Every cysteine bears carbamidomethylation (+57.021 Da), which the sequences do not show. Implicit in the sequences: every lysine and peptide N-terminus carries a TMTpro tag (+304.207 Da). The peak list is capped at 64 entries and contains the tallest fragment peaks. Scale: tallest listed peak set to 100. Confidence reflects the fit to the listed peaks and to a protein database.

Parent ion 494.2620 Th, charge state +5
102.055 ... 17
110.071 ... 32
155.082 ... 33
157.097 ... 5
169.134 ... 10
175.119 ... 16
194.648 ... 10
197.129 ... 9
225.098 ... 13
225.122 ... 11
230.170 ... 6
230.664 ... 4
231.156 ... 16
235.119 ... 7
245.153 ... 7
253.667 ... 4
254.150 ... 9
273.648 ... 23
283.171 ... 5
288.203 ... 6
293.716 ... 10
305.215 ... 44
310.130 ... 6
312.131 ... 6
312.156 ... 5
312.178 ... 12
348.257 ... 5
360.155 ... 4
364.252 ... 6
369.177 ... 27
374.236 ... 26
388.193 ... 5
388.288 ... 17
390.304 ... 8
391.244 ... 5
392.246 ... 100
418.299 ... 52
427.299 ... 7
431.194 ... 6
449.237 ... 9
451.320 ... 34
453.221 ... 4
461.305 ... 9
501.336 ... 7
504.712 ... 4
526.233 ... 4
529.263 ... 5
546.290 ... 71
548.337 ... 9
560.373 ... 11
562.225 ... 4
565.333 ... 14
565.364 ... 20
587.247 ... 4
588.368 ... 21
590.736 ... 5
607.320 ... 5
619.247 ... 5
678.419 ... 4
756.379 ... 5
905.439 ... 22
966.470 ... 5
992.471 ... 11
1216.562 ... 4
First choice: SPVPGVDPVVSHSPFDPHHR (99%)
Modified residues: only the fixed ones
Formula: C105[13C]7H168N30[15N]2O31
Monoisotopic mass: 2466.2729 Da
Backbone bonds with an ion: 10 of 19
Protein: Nuclear receptor corepressor 1 (Ncor1, Q5RIM6)
Order taken from the database: P2-V3, P4-D7, P8-V10, S11-H12, P14-D16
Ion assignments: 110.071 imm. H | 155.082 int(PG) | 157.097 int(GV) | 169.134 int(PV-CO) | 175.119 y1 | 197.129 int(PV) | 225.098 int(SH) | 225.122 y3(2+) | 235.119 int(PH) | 254.150 int(VPG) | 273.648 y4(2+) | 305.215 whole tag | 312.131 int(SHS) | 312.156 int(VDP) | 312.178 y2 | 360.155 int(PFD) | 364.252 a1 | 369.177 int(PGVD) | 392.246 b1 | 449.237 y3 | 453.221 y7(2+) | 461.305 a2 | 529.263 y4-NH3 | 546.290 y4 | 560.373 a3 | 588.368 b3 | 607.320 int(PVVSHS) | 756.379 y13(2+) | 905.439 y7 | 992.471 y8 | 1216.562 y10

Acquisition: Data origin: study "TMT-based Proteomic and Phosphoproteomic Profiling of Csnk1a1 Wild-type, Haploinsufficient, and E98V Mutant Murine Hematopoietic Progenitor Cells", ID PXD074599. The biological material was derived from Mus musculus. Experimental condition: material: hematopoietic progenitor cells; extract: total proteome; mixed genotypes: Csnk1a1 wild type, heterozygous floxed, haploinsufficient, E98V mutant; fraction: 28. Cleavage enzyme: trypsin. The peptide ions were fragmented by HCD; the mass spectrometer was Orbitrap Exploris 480.